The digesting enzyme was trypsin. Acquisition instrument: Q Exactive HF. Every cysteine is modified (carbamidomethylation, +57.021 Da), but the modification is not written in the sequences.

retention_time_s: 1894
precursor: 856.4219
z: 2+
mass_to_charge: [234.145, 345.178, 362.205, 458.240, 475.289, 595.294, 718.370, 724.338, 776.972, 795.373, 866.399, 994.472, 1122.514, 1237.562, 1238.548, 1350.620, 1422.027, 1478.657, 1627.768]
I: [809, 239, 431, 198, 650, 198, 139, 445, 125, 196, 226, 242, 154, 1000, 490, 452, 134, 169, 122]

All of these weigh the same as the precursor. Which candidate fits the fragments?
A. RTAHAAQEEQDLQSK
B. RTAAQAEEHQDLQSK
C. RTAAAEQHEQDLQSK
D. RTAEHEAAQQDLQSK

D, that is, RTAEHEAAQQDLQSK. Matched ions (b and y): 8 for A, 8 for B, 8 for C and 13 for D.

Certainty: 99%
Matched peaks: 1237.56 b11, 234.15 y2, 475.29 y4, 1350.62 b12, 724.34 b6, 362.21 y3, 994.47 b9, 345.18 y3-NH3, 866.40 b8, 595.29 b5, 458.24 b4, 795.37 b7, 1122.51 b10, 718.37 y6